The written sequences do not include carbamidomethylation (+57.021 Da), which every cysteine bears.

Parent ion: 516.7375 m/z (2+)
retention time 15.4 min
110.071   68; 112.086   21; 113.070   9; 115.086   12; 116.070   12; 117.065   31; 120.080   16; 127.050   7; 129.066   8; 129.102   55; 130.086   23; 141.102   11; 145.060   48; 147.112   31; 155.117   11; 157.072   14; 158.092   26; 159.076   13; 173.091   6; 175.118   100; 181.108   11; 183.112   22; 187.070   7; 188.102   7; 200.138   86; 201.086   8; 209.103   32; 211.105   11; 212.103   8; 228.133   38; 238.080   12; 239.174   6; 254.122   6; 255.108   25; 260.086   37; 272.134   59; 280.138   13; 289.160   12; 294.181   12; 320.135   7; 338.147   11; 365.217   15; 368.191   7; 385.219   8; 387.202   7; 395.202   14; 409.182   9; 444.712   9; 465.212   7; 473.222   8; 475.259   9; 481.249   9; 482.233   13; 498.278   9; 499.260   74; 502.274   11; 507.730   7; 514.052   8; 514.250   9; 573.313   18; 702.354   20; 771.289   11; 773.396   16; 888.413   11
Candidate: SGDAEAHAFK (confidence 0.99)
Modified residues: none | Chemical formula: C44H65N13O16 | Mass error: -6.6 ppm | Share of listed intensity explained: 39% | Bonds covered: 9 of 9 | Source protein: Bromodomain-containing protein 7 (BRD7, Q9NPI1) | Species: Homo sapiens | Peptide ends: one end was not made by the enzyme | Order not fixed by the main ion series: none
Fragment matches:
ion	m/z
imm H	110.071
a2	117.065
imm F	120.080
b2-H2O	127.050
y1-H2O	129.102
y1-NH3	130.086
b2	145.060
y1	147.112
b3	260.086
internal-AHA	280.138
y2	294.181
internal-EAH-H2O	320.135
internal-EAH	338.147
y3	365.217
y7++	387.202
internal-AEAH	409.182
y8++	444.712
y9++	473.222
y4	502.274
precursor-H2O++	507.730
y5	573.313
y6	702.354
y7	773.396
y8	888.413

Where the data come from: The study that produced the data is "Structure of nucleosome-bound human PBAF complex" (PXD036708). The sample under study is from Homo sapiens. Conditions of this sample: strain: Expi293F; material: purified recombinant PBAF complex bound to acetylated nucleosome; treatment: DSS cross-linking with ADP-BeF3. The digest was prepared with trypsin. Acquisition details: instrument Q Exactive, fragmentation HCD.